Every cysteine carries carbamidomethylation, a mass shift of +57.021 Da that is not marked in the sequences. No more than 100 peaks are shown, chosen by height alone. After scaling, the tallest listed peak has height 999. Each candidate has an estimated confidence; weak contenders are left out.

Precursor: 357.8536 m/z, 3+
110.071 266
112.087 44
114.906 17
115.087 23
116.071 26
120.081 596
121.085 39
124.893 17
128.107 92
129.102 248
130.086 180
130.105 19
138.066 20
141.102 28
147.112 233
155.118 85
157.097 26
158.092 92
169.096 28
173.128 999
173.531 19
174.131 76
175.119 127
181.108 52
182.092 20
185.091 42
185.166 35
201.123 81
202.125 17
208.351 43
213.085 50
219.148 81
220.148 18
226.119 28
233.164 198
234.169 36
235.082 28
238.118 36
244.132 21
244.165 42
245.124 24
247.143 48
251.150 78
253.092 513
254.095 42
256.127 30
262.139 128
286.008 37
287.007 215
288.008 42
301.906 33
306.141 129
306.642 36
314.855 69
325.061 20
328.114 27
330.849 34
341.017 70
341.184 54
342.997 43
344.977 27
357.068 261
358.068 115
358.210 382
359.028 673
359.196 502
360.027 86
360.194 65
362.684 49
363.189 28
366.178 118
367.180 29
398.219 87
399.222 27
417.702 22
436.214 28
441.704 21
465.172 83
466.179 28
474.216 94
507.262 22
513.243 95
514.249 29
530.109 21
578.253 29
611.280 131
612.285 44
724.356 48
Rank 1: TVFLHDPDK
Assignment confidence: 0.99
Modified residues: none
Elemental formula: C49H74N12O15
Cleavages seen: 6 of 8
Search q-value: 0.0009
Residues whose order the peaks leave open: T1-V2, D6-P7
Identified fragments:
y1 147.112
y2 262.139
y4 474.216
y5 611.280
y5^2 306.141
y6 724.356
y6^2 362.684
y7^2 436.214
b2 201.123
y1-H2O 129.102
y1-NH3 130.086
y2-H2O 244.132
y3-H2O 341.184
a2 173.128
DP-CO internal 185.091
DP internal 213.085
VF-CO internal 219.148
VF internal 247.143
LH internal 251.150
HD internal 253.092
DPD internal 328.114
LHD internal 366.178
FLH internal 398.219
HDPD internal 465.172
FLHD internal 513.243
immonium H 110.071
immonium F 120.081
immonium F iso1 121.085
y1-H2O iso1 130.105
a2 iso1 174.131
b2 iso1 202.125
HD internal iso1 254.095
y5^2 iso1 306.642
y6^2 iso1 363.189
LHD internal iso1 367.180
FLH internal iso1 399.222
HDPD internal iso1 466.179
FLHD internal iso1 514.249
y5 iso1 612.285

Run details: Cleavage enzyme: trypsin. Which instrument and fragmentation? Q Exactive and HCD.